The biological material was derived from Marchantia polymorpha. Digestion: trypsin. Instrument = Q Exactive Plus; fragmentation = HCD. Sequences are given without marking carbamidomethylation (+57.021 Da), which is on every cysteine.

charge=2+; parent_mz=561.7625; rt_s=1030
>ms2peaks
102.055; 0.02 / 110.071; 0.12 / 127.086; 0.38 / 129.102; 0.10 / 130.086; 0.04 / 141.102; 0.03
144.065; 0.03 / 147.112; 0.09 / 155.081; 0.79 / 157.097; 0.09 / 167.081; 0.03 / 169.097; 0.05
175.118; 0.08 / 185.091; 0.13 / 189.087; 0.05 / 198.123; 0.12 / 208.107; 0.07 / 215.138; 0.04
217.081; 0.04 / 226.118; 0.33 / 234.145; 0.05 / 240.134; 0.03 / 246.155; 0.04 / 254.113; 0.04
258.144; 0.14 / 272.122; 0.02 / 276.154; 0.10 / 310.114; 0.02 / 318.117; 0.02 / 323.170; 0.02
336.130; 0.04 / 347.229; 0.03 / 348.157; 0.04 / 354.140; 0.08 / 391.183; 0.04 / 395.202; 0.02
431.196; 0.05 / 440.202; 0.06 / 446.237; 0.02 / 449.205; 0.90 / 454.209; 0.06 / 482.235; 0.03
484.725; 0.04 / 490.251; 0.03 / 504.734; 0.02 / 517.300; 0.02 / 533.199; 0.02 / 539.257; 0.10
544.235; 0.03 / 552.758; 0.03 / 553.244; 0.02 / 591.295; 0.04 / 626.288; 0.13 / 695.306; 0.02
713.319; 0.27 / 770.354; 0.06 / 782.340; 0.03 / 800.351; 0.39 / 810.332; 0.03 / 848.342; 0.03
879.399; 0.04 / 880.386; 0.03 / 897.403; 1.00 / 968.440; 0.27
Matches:
* GPAPSSSGSGYR, 0.99
Modified residues: none; Elemental formula: C46H71N15O18; Matched intensity: 78%; Order taken from the database: G1-P2, G10-Y11
Assignments: {"127.09": "a2", "141.10": "int(PA-CO)", "155.08": "b2", "157.10": "int(PS-CO)", "167.08": "int(PS-H2O)", "169.10": "int(PA)", "175.12": "y1", "185.09": "int(PS)", "198.12": "a3", "208.11": "b3-H2O", "226.12": "b3", "254.11": "int(PSS-H2O)", "272.12": "int(PSS)", "323.17": "b4", "348.16": "y7-H2O++", "395.20": "y3", "440.20": "y9-H2O++", "449.21": "y9++", "482.24": "y4", "484.73": "y10++", "539.26": "y5", "552.76": "precursor-H2O++", "553.24": "precursor-NH3++", "626.29": "y6", "695.31": "y7-H2O", "713.32": "y7", "782.34": "y8-H2O", "800.35": "y8", "879.40": "y9-H2O", "897.40": "y9", "968.44": "y10"}